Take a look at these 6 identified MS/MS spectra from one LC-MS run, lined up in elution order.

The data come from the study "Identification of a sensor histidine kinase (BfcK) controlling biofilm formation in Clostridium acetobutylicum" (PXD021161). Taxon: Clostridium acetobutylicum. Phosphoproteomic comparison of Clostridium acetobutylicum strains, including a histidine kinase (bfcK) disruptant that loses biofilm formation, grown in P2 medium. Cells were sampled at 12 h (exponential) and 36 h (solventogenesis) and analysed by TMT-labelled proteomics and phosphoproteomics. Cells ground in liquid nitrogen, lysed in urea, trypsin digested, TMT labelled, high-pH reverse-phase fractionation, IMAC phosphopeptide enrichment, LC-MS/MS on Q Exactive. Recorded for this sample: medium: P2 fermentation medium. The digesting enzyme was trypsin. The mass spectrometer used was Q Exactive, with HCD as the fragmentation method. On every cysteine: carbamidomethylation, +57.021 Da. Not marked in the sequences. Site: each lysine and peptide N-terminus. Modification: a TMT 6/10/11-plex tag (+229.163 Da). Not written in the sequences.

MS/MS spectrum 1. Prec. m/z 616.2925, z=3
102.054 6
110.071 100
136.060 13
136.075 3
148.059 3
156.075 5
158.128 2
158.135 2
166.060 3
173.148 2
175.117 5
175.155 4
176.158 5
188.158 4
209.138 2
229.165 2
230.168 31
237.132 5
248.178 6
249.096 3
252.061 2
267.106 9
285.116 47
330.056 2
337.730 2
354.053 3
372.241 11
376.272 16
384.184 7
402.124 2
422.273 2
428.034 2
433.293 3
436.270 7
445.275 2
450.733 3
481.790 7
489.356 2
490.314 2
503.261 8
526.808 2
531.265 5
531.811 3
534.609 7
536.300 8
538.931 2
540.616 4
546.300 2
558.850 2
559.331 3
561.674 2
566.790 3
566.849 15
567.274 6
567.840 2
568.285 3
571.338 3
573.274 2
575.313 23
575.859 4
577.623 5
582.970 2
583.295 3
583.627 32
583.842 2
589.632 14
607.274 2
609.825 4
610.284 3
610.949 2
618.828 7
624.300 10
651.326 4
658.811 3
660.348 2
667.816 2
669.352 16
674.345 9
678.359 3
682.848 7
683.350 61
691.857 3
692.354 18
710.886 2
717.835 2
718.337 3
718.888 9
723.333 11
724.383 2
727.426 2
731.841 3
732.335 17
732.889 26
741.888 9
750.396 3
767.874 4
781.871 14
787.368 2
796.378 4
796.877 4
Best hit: SKS[+79.9663]QYDSEVHE [very likely]; S[+79.9663]KSQYDSEVHE [long shot]
PTMs: phosphorylation on S3; Bond coverage: 7 of 10
Interpreted peaks (top candidate):
  102.054 imm. E
  110.071 imm. H
  136.075 imm. Y
  148.059 y1
  209.138 internal VH-28
  230.168 intact tag
  237.132 internal VH
  267.106 y2-18
  285.116 y2
  337.730 b2^2+
  372.241 b3-98^2+
  384.184 y3
  436.270 b4-98^2+
  566.790 b5^2+
  575.313 b6-98^2+
  583.627 precursor-98^3+
  610.284 precursor-18^3+
  618.828 b7-98^2+
  624.300 b6^2+
  658.811 b7-18^2+
  667.816 b7^2+
  683.350 b8-98^2+
  723.333 b8-18^2+
  732.335 b8^2+
  732.889 b9-98^2+
  781.871 b9^2+

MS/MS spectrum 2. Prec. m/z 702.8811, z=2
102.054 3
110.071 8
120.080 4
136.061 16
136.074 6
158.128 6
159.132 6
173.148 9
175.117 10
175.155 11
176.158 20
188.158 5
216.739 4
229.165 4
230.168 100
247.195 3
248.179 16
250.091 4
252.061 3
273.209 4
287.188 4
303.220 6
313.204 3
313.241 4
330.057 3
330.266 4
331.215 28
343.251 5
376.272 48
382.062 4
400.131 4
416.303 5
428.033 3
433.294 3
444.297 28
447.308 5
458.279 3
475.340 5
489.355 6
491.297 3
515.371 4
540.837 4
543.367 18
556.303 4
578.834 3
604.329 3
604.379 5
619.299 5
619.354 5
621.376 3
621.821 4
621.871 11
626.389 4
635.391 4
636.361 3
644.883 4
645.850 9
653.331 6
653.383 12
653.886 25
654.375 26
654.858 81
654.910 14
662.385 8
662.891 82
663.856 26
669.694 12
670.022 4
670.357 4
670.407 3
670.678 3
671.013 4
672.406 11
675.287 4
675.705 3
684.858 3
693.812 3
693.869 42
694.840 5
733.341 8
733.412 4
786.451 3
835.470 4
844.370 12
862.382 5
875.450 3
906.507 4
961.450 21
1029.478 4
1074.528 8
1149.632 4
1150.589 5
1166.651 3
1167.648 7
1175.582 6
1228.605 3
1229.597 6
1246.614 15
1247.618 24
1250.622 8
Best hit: TIVENY[+79.9663]K [near certain]
PTMs: phosphorylation on Y6; Bond coverage: 6 of 6
Interpreted peaks:
  102.054 imm. E
  136.074 imm. Y
  230.168 intact tag
  303.220 a1
  331.215 b1
  376.272 y1
  416.303 a2
  444.297 b2
  515.371 a3
  543.367 b3
  619.299 y2
  653.886 precursor-98^2+
  672.406 b4
  693.869 precursor-18^2+
  733.341 y3
  786.451 b5
  844.370 y4-18
  862.382 y4
  961.450 y5
  1029.478 b6
  1074.528 y6

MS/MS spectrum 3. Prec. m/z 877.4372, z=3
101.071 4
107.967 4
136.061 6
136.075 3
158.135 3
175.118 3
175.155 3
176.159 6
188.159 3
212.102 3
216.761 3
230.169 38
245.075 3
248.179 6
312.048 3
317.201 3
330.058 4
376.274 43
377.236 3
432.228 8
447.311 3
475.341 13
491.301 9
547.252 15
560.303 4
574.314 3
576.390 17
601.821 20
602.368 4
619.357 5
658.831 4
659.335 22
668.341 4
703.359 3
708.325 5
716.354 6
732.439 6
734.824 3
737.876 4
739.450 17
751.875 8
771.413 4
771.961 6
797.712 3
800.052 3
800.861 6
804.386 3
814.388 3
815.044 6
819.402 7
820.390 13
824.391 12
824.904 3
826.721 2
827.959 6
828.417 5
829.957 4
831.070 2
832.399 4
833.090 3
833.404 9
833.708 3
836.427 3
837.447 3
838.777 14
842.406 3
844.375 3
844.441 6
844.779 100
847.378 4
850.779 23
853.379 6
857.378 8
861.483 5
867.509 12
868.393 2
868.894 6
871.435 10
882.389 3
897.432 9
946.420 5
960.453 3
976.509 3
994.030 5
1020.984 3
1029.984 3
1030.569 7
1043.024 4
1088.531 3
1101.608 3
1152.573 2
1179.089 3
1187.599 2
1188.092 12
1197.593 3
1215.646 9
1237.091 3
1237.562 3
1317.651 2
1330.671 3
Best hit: SDDKTNT[+79.9663]DNAYQYTVK [near certain]
PTMs: phosphorylation on T7; Bond coverage: 13 of 15
Interpreted peaks:
  101.071 imm. Q
  136.075 imm. Y
  230.169 intact tag
  317.201 b1
  376.274 y1
  432.228 b2
  475.341 y2
  547.252 b3
  560.303 b6^2+
  576.390 y3
  601.821 b7-98^2+
  659.335 b8-98^2+
  708.325 b8^2+
  716.354 b9-98^2+
  739.450 y4
  751.875 b10-98^2+
  800.861 b10^2+
  833.404 b11-98^2+
  844.779 precursor-98^3+
  867.509 y5
  871.435 precursor-18^3+
  882.389 b11^2+
  897.432 b12-98^2+
  946.420 b12^2+
  1030.569 y6
  1101.608 y7
  1215.646 y8
  1317.651 b8-98
  1330.671 y9

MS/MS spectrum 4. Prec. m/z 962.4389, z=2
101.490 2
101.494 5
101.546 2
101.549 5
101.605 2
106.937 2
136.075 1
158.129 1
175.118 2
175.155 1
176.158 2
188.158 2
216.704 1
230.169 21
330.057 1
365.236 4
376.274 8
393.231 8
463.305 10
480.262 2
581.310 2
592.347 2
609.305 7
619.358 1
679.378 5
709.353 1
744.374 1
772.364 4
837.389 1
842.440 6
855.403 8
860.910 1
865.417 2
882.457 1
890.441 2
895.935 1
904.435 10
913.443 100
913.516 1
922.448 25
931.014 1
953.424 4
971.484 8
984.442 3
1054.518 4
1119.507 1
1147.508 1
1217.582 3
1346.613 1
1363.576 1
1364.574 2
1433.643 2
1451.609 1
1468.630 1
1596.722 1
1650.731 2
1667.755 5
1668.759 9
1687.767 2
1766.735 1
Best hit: YSEYT[+79.9663]EYSESK [near certain]
PTMs: phosphorylation on T5; Bond coverage: 10 of 10
Interpreted peaks:
  136.075 imm. Y
  230.169 intact tag
  365.236 a1
  376.274 y1
  393.231 b1
  463.305 y2
  480.262 b2
  581.310 a3
  592.347 y3
  609.305 b3
  679.378 y4
  744.374 a4
  772.364 b4
  842.440 y5
  855.403 b5-98
  913.443 precursor-98^2+
  953.424 precursor-18^2+
  971.484 y6
  984.442 b6-98
  1054.518 y7-98
  1147.508 b7-98
  1217.582 y8-98
  1346.613 y9-98
  1363.576 b9-98
  1364.574 b9-98 isotope
  1433.643 y10-98

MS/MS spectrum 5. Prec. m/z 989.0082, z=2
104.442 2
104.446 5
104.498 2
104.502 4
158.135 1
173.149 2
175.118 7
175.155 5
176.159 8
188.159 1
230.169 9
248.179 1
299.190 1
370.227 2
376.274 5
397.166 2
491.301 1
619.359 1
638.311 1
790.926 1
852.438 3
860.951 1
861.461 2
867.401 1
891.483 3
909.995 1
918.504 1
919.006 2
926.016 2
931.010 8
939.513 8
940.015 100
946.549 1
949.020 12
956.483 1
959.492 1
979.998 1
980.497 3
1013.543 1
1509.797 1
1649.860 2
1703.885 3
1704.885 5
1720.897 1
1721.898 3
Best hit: S[+79.9663]AGLTYEEAVKDR [very likely]
PTMs: phosphorylation on S1; Bond coverage: 5 of 12
Interpreted peaks:
  175.118 y1
  230.169 intact tag
  370.227 b2-98
  397.166 b1
  638.311 b4
  790.926 y12^2+
  940.015 precursor-98^2+
  946.549 y6
  979.998 precursor-18^2+
  980.497 precursor-17^2+
  1509.797 y11

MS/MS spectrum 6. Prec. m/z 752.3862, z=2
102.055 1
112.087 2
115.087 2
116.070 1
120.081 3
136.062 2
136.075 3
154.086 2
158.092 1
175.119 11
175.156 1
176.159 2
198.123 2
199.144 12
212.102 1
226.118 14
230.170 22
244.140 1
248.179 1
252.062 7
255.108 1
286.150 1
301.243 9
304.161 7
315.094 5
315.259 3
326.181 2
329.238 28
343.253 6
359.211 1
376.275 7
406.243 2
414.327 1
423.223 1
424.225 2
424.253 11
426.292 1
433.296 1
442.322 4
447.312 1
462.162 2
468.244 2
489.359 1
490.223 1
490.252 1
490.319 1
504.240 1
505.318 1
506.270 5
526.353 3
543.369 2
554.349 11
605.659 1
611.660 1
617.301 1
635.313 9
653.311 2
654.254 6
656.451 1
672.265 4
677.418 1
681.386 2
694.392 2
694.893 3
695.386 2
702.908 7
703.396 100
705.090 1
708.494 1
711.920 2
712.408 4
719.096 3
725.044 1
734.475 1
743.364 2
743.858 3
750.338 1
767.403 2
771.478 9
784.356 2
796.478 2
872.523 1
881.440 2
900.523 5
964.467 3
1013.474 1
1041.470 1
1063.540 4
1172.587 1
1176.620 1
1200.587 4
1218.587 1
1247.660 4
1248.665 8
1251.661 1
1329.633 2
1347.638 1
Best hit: LVTLDEYVS[+79.9663]R [near certain]
PTMs: phosphorylation on S9; Bond coverage: 7 of 9
Interpreted peaks:
  102.055 imm. E
  112.087 imm. R-17
  136.075 imm. Y
  158.092 y1-17
  175.119 y1
  230.170 intact tag
  244.140 y2-98
  315.259 a1
  343.253 b1
  414.327 a2
  442.322 b2
  506.270 y4-98
  543.369 b3
  635.313 y5-98
  656.451 b4
  703.396 precursor-98^2+
  750.338 y6-98
  771.478 b5
  872.523 a6
  900.523 b6
  964.467 y8-98
  1063.540 y9-98